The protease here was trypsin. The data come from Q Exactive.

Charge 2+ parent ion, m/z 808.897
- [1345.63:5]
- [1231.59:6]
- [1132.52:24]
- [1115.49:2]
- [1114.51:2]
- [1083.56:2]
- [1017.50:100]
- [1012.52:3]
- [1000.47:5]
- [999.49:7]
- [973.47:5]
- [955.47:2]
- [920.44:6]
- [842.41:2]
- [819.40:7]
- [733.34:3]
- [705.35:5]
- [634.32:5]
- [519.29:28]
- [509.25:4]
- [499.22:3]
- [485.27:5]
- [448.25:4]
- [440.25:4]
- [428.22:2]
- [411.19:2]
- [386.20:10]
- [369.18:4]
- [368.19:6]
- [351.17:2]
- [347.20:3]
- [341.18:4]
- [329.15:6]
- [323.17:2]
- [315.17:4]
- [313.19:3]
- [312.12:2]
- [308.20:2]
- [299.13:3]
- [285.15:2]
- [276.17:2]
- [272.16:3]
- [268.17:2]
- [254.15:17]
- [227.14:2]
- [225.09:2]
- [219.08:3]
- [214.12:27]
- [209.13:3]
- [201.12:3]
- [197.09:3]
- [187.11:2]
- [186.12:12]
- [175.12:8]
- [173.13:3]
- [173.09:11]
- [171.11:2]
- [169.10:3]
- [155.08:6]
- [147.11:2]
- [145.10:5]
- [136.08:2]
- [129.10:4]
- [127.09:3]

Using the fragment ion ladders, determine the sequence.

From precursor m/z 808.897 and charge 2+, the neutral mass comes to 1615.779 Da.

Series: y; read from: C-terminus; start: water plus a proton (19.018):
y1 175.12: +156.10 = R
y2 276.17: +101.05 = T
y3 347.20: +71.03 = A
y4 448.25: +101.05 = T
y5 519.29: +71.04 = A
y6 634.32: +115.03 = D
y7 705.35: +71.03 = A
y8 819.40: +114.05 = N
y9 920.44: +101.04 = T
y10 1017.50: +97.06 = P
y11 1132.52: +115.02 = D
y12 1231.59: +99.07 = V
y13 1345.63: +114.04 = N
Spacing between the final y ion and MH+: 271.16 = residues not identified by this step

For the b series, read from the N-terminus and start from a proton (1.007):
b2 173.09: +172.08 = a mass that would fit A + T
b3 272.16: +99.07 = V
b4 386.20: +114.04 = N
b5 485.27: +99.07 = V

So far the sequence reads [gap 172.08]VNVDPTNADATATR, with masses in place of the unread parts.

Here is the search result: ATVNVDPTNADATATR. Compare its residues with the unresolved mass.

The gap of 172.08 is AT, calculated 172.085.
Whole peptide: calculated 1615.780 Da, measured 1615.779.

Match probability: 99%
Peak annotations:
145.10: a2
155.08: b2-H2O
173.09: b2
173.13: TV-CO internal
175.12: y1
186.12: VN-CO internal
201.12: TV internal
214.12: VN internal
254.15: b3-H2O
272.16: b3
276.17: y2
313.19: VNV internal
315.17: TVN internal
329.15: NVD internal
347.20: y3
368.19: b4-H2O
369.18: b4-NH3
386.20: b4
448.25: y4
485.27: b5
499.22: PTNAD internal
509.25: y10++
519.29: y5
634.32: y6
705.35: y7
819.40: y8
920.44: y9
999.49: y10-H2O
1000.47: y10-NH3
1017.50: y10
1114.51: y11-H2O
1115.49: y11-NH3
1132.52: y11
1231.59: y12
1345.63: y13